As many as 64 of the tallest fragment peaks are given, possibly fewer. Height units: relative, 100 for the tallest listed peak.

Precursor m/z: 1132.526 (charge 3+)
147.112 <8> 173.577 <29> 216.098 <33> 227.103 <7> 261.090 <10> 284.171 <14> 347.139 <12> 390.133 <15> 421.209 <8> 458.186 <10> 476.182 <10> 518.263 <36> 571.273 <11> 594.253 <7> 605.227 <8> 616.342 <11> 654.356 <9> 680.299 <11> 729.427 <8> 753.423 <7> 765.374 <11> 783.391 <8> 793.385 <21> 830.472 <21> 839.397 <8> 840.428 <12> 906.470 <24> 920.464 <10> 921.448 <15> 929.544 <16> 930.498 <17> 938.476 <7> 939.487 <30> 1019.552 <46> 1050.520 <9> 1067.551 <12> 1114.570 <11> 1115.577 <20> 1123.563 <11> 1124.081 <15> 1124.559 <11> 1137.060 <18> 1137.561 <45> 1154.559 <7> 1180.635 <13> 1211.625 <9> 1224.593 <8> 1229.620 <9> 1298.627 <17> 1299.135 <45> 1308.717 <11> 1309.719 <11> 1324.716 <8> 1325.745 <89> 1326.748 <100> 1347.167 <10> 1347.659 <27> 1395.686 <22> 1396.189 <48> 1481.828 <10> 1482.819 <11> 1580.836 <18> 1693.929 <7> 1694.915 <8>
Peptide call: SQMEEPPPPEPPAGPSEAEEQLQGEVEQLHK as its M+1 isotope 0.90
PTMs: none | Molecular formula: C145H224N38O54S | Source protein: Golgin subfamily A member 2 (Golga2, Q921M4) | Residues: 444-474 | Organism: Mus musculus | Neutral mass: 3394.556 Da (M+1 peak) | Order not shown by the fragments: S1-Q2, P8-E10, P11-Q21, G24-E25, E27-L29
Peak assignments: {"147.112": "y1", "216.098": "b2", "284.171": "y2", "347.139": "b3", "390.133": "int MEE", "421.209": "int EPPP", "458.186": "int AEEQ", "476.182": "b4", "518.263": "int PPPPE", "605.227": "b5", "654.356": "y5", "753.423": "y6", "939.487": "y8", "1050.520": "y9-NH3", "1067.551": "y9", "1137.060": "y21 2+", "1137.561": "y21 2+ isotope", "1180.635": "y10", "1298.627": "y24 2+", "1299.135": "y24 2+ isotope", "1347.167": "y25 2+", "1347.659": "y25 2+ isotope", "1395.686": "y26 2+", "1396.189": "y26 2+ isotope"}

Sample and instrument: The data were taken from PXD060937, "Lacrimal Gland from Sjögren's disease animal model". Sampled organism(s): Mus musculus. Lacrimal glands lysed in 8 M urea buffer, sonicated; 200 µg protein digested with trypsin/Lys-C on S-Trap; nanoLC (C18, 120 min gradient) on Orbitrap Fusion, DDA top-20 HCD, label-free quantitation. Proteins were subjected to digestion with trypsin. The instrument in this experiment was Orbitrap Fusion ETD; ions were fragmented by HCD.